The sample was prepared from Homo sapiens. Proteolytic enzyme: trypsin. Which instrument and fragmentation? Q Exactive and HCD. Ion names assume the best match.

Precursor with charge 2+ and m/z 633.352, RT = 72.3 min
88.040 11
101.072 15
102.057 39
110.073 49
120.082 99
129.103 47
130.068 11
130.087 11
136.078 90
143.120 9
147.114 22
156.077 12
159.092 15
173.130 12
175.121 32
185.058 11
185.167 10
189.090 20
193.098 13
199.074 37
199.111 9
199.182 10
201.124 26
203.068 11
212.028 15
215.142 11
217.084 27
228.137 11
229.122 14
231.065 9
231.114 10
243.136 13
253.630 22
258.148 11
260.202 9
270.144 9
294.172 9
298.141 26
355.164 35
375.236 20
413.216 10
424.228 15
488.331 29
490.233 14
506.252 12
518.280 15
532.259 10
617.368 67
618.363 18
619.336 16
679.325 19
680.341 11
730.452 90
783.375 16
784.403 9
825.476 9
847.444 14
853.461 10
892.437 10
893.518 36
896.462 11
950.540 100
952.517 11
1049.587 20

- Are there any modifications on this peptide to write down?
  No reportable modification.

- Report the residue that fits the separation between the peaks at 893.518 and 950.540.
  The peaks are 57.022 apart, matching glycine (G) with residue mass 57.021.

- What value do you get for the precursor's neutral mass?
  Mass (neutral) 1264.689 Da, computed as (m/z − 1.00728) × 2.

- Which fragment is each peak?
  y1 +R 175.121
y3 +SL 375.236
y5 +EI 617.368
y6 +L 730.452
y7 +Y 893.518
y8 +G 950.540
b2 +ES 217.084
b2-H2O 199.074
b3-H2O 298.141
b4-H2O 355.164
a1 102.057
a2 189.090
internal IS-CO 173.130
internal IS 201.124
internal LE-CO 215.142
internal LE 243.136
imm Y 136.078

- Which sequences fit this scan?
  ESVGYLEISLR
Reliability: very strong

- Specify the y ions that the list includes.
  y1, y3, y5, y6, y7 and y8.

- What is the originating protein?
  Cartilage-associated protein (CRTAP, O75718), residues 62 to 72.

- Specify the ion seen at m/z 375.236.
  m/z 375.236 corresponds to y3, i.e. the last 3 residues (SLR), charge 1+.